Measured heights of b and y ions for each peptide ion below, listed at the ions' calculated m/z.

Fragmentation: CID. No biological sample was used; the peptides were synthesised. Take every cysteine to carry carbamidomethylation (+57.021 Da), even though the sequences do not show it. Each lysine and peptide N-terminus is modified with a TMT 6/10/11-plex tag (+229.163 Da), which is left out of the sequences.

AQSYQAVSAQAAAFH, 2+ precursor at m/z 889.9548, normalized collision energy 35
977.525  100 [b7]; 1623.833  84 [b14]; 1476.764  58 [b13]; 807.420  49 [b5]; 878.457  47 [b6]
1405.727  40 [b12]; 1263.653  37 [b10]; 802.384  34 [y8]; 1135.594  34 [b9]; 1334.690  34 [b11]
679.361  22 [b4]; 1064.557  22 [b8]; 445.219  21 [y4]; 303.145  19 [y2]; 429.266  19 [b2]
516.298  19 [b3]; 972.490  18 [y10]; 644.315  16 [y6]; 715.352  16 [y7]; 374.182  14 [y3]
901.453  12 [y9]; 301.207  7 [b1]; 358.180  7 [y7^2]; 1350.644  7 [y13]; 1478.702  5 [y14]
739.855  4 [y14^2]; 550.778  3 [y11^2]; 1100.548  3 [y11]; 486.749  1 [y10^2]

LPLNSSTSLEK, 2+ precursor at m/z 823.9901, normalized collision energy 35
1304.726  100 [y10]; 343.254  41 [b1]; 376.276  16 [y1]; 705.434  14 [y4]; 980.546  14 [y7]
505.318  13 [y2]; 806.482  13 [y5]; 1094.589  13 [y8]; 893.514  12 [y6]; 1271.704  10 [b10]
652.867  9 [y10^2]; 618.402  8 [y3]; 667.434  7 [b4]; 553.391  4 [b3]; 754.466  4 [b5]
942.546  3 [b7]; 1029.578  3 [b8]; 1142.662  3 [b9]; 1207.673  3 [y9]; 440.307  2 [b2]
841.498  2 [b6]

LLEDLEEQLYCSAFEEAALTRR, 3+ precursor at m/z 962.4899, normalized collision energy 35
700.408  100 [b4]; 942.535  66 [b6]; 1356.175  55 [b21^2]; 813.492  34 [b5]; 1151.044  32 [y19^2]
1199.636  30 [b8]; 1071.577  26 [b7]; 585.381  23 [b3]; 907.946  23 [y15^2]; 972.468  23 [y16^2]
1215.566  23 [y20^2]; 344.217  21 [y6^2]; 1312.720  21 [b9]; 456.338  19 [b2]; 343.254  17 [b1]
408.738  17 [y7^2]; 787.375  13 [y13^2]; 945.511  11 [y8]; 1036.989  11 [y17^2]; 1475.783  11 [b10]
625.828  9 [y11^2]; 687.426  9 [y6]; 705.843  6 [y12^2]; 816.469  6 [y7]; 473.259  4 [y8^2]
546.793  4 [y9^2]; 582.312  4 [y10^2]; 616.389  4 [y5]; 843.917  4 [y14^2]; 1250.649  4 [y11]
432.268  2 [y3]; 1092.580  2 [y9]; 1410.679  2 [y12]; 1635.814  2 [b11]

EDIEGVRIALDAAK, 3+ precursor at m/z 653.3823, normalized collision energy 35
720.898  100 [b11^2]; 518.350  52 [y3]; 742.954  39 [y12^2]; 621.890  26 [y10^2]; 474.240  23 [b2]
716.366  15 [b4]; 800.467  11 [y13^2]; 514.782  10 [b7^2]; 376.276  9 [y1]; 633.377  8 [y4]
447.313  5 [y2]; 746.461  5 [y5]; 773.388  5 [b5]; 930.582  5 [y7]; 606.843  4 [b9^2]
791.936  4 [b13^2]; 817.498  4 [y6]; 359.213  3 [b1]; 587.324  3 [b3]; 686.411  3 [y11^2]
756.417  3 [b12^2]; 872.456  3 [b6]; 543.845  2 [y8^2]; 571.324  2 [b8^2]; 593.379  2 [y9^2]
663.385  2 [b10^2]; 1440.790  1 [b11]

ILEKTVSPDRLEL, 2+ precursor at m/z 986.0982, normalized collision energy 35
920.551  100 [b12^2]; 1441.867  64 [b9]; 530.330  51 [y4]; 856.030  26 [b11^2]; 799.488  25 [b10^2]
829.441  25 [y7]; 721.437  24 [b9^2]; 693.911  22 [y10^2]; 742.409  22 [y6]; 942.639  22 [b4]
1229.787  22 [b7]; 1142.755  21 [b6]; 1628.942  18 [y12]; 814.975  15 [y12^2]; 1386.815  15 [y10]
585.381  14 [b3]; 928.510  14 [y8]; 1029.557  14 [y9]; 1043.687  12 [b5]; 1515.858  10 [y11]
343.254  8 [b1]; 456.338  8 [b2]; 615.397  8 [b7^2]; 571.881  6 [b6^2]; 758.433  5 [y11^2]
645.357  2 [y5]; 663.924  1 [b8^2]; 1326.840  1 [b8]

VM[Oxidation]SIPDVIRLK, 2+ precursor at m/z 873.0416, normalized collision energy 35
857.613  100 [y5]; 1069.693  88 [y7]; 888.470  38 [b6]; 376.276  25 [y1]; 676.390  25 [b4]
329.239  12 [b1]; 758.545  12 [y4]; 1269.809  12 [y9]; 1416.845  12 [y10]

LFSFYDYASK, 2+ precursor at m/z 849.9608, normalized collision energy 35
697.408  100 [y4]; 1002.513  93 [b6]; 1356.667  38 [y9]; 1209.599  30 [y8]; 975.498  27 [y6]
343.254  21 [b1]; 490.323  21 [b2]; 812.435  20 [y5]; 577.355  18 [b3]; 463.308  17 [y2]
724.423  17 [b4]; 1122.567  17 [y7]; 534.345  15 [y3]; 1236.614  15 [b8]; 887.486  12 [b5]
1165.577  11 [b7]; 376.276  9 [y1]; 1323.646  6 [b9]; 678.837  2 [y9^2]

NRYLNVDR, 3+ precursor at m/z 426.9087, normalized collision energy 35
552.804  100 [b7^2]; 175.119  32 [y1]; 495.290  11 [b6^2]; 445.756  10 [b5^2]; 389.214  9 [y3]
503.257  9 [y4]; 388.734  6 [b4^2]; 616.341  5 [y5]; 390.206  3 [y6^2]; 195.111  2 [y3^2]
290.146  2 [y2]; 332.192  2 [b3^2]

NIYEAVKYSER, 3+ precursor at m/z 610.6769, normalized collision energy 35
828.456  100 [b10^2]; 541.314  63 [y7^2]; 749.403  35 [b4]; 638.887  34 [b7^2]; 720.419  29 [b8^2]
687.367  26 [y9^2]; 743.909  22 [y10^2]; 457.297  20 [b2]; 820.440  18 [b5]; 763.935  17 [b9^2]
344.213  12 [b1]; 554.257  9 [y4]; 620.361  9 [b3]; 175.119  6 [y1]; 919.509  6 [b6]
456.261  5 [y5^2]; 505.795  5 [y6^2]; 391.194  3 [y3]; 911.515  3 [y5]; 1081.620  2 [y7]